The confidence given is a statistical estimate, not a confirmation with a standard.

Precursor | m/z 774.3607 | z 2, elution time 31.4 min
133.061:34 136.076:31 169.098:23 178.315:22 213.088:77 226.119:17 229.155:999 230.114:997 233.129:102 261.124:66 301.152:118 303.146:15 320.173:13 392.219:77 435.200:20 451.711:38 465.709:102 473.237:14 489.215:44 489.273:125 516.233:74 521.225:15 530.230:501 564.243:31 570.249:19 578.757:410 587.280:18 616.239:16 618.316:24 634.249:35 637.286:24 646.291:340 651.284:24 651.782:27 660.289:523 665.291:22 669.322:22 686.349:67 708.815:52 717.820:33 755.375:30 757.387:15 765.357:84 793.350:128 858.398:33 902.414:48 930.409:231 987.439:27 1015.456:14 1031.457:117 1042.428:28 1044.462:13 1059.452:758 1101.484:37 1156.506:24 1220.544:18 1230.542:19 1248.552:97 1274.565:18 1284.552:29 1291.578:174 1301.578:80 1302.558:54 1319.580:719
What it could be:
#1 YRN(deam)ETQHEPYPL	firm
Mods: deamidation on N3 | Chemical formula: C69H98N18O23 | Monoisotopic mass: 1546.7052 Da | Precursor error: +1.0 ppm | Intensity explained: 82% | Bonds covered: 10 of 11 | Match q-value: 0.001 | Organism: Homo sapiens | Order taken from the database: Y1-R2
Marked peaks:
229.155,y2 +PL
392.219,y3 +Y
489.273,y4 +P
618.316,y5 +E
755.375,y6 +H
320.173,b2 +YR
435.200,b3 +N(deam)
564.243,b4 +E
665.291,b5 +T
793.350,b6 +Q
930.409,b7 +H
465.709,b7^2
1059.452,b8 +E
530.230,b8^2
1156.506,b9 +P
578.757,b9^2
1319.580,b10 +Y
660.289,b10^2
708.815,b11^2 +P
303.146,b2-NH3
1042.428,b8-NH3
521.225,b8-H2O^2
570.249,b9-NH3^2
651.284,b10-H2O^2
902.414,a7
1031.457,a8
1291.578,a10
765.357,parent-H2O^2
230.114,internal TQ
233.129,internal PY-CO
261.124,internal PY
136.076,imm(Y)
651.782,b10-H2O^2+i

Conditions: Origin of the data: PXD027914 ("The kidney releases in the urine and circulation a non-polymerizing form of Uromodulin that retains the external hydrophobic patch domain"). Sample origin: Homo sapiens. Sample conditions: method: Orbitrap Fusion Lumos, chymotrypsin digest, EThcD. Peptides were generated by digestion with chymotrypsin. Peptide fragmentation: HCD.